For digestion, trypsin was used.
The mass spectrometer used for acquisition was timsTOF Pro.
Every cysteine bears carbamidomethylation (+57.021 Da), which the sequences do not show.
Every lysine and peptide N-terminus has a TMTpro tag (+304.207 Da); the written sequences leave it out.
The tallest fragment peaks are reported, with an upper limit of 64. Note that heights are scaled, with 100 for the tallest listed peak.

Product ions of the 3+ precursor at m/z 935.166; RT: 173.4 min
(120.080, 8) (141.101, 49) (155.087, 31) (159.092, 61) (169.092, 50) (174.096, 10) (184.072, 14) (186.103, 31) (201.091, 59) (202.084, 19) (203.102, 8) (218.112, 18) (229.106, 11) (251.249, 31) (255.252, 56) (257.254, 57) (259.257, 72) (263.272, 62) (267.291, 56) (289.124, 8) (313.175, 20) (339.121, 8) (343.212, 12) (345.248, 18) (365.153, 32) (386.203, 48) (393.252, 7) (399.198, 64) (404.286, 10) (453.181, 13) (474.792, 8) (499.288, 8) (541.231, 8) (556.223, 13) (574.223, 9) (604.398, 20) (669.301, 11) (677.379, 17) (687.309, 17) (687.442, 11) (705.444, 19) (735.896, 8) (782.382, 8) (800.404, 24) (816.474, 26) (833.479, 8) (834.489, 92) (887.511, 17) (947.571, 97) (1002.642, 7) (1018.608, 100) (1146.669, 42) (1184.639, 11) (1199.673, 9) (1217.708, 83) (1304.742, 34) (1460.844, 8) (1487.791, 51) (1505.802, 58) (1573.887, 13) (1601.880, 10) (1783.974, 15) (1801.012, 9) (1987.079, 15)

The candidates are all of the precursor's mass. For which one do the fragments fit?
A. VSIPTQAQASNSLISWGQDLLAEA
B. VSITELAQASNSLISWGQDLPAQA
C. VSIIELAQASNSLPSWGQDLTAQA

B fits best. How many b and y ions match? 3 for A, 13 for B and 3 for C.

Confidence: confident
Assignments: y2 +QA 218.112 | y4 +PA 386.203 | y5 +L 499.288 | b1 +V 404.286 | b3 +SI 604.398 | b4 +T 705.444 | b5 +E 834.489 | b6 +L 947.571 | b7 +A 1018.608 | b8 +Q 1146.669 | b9 +A 1217.708 | b10 +S 1304.742 | b12 +NS 1505.802 | b4-H2O 687.442 | b5-H2O 816.474 | b12-H2O 1487.791 | b13-NH3 1601.880 | b15-H2O 1801.012 | b16-H2O 1987.079 | int. SN-H2O 184.072 | int. SN 202.084 | imm(W) 159.092